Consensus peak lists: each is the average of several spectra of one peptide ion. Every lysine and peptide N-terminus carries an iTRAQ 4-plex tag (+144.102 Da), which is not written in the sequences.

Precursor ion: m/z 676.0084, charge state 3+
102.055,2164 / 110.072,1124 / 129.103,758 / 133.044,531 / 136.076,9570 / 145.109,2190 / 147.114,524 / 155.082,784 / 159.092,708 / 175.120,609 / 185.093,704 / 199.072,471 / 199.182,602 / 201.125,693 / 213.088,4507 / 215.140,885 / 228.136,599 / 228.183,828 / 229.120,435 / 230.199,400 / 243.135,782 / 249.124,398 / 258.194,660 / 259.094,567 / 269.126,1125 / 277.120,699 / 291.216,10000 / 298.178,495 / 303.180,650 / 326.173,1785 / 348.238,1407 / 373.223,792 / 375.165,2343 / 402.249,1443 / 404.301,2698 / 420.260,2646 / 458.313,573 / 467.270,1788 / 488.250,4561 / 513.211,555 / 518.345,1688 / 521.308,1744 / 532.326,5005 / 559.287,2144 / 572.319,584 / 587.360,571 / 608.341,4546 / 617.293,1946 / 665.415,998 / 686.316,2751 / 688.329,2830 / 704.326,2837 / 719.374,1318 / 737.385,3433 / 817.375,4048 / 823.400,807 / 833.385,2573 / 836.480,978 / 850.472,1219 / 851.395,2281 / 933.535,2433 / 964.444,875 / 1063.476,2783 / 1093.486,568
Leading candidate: IDDESFPDLLESTEK, probability 99%
Monoisotopic mass: 2025.0034 Da | Cleavages seen: 13 of 14 | Source protein: Uncharacterized protein MAL13P1.336 (MAL13P1.336, Q8ID39) | Position in protein: 104-118
Matched peaks: [(291.22, "y1"), (420.26, "y2"), (521.31, "y3"), (608.34, "y4"), (737.39, "y5"), (850.47, "y6"), (258.19, "b1"), (373.22, "b2"), (488.25, "b3"), (617.29, "b4"), (704.33, "b5"), (851.40, "b6"), (1063.48, "b8"), (402.25, "y2-H2O"), (719.37, "y5-H2O"), (686.32, "b5-H2O"), (833.39, "b6-H2O"), (230.20, "a1"), (823.40, "a6"), (185.09, "internal PD-CO"), (201.13, "internal DL-CO"), (213.09, "internal PD"), (215.14, "internal LE-CO"), (229.12, "internal DL"), (243.14, "internal LE"), (326.17, "internal PDL"), (102.06, "immonium E"), (145.11, "cleaved tag")]

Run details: Species of origin: Plasmodium falciparum. Fragmentation type: HCD.